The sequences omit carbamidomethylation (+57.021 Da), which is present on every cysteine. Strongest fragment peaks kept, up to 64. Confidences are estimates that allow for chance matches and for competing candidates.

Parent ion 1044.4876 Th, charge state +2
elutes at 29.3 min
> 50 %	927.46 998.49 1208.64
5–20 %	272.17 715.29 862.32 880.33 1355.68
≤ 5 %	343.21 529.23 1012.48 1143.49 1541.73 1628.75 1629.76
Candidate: ETTQSGEM(ox)PIAPGNTSQAPR 90%
Modified residues: oxidation on M8; Chemical formula: C84H138N26O34S; Mass error: +0.8 ppm; Share of listed intensity explained: 100%; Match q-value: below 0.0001; Protein match: PCI domain-containing protein (A0A7M7M1Y4); Location: 461-480; Taxon: Nasonia vitripennis; Precursor neutral mass: 2086.961 Da; Order not shown by the fragments: E1-Q4, G6-E7, P9-I10, P12-Q17, P19-R20
Peak labels: 272.17 = y2, 343.21 = y3, 529.23 = b5-H2O, 715.29 = b7-H2O, 862.32 = b8-H2O, 880.33 = b8, 927.46 = y9, 998.49 = y10, 1012.48 = prec-CH4SO^2+, 1143.49 = b11-H2O, 1208.64 = y12, 1355.68 = y13, 1541.73 = y15, 1628.75 = y16, 1629.76 = y16 isotope

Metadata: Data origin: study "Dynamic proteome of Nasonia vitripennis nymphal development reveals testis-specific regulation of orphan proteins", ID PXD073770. In terms of species, the sample is from Nasonia vitripennis. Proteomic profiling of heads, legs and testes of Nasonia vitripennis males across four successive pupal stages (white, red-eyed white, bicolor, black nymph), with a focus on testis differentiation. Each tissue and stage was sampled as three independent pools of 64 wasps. Protease for the digest: trypsin. Tandem mass spectra were obtained on Q Exactive HF.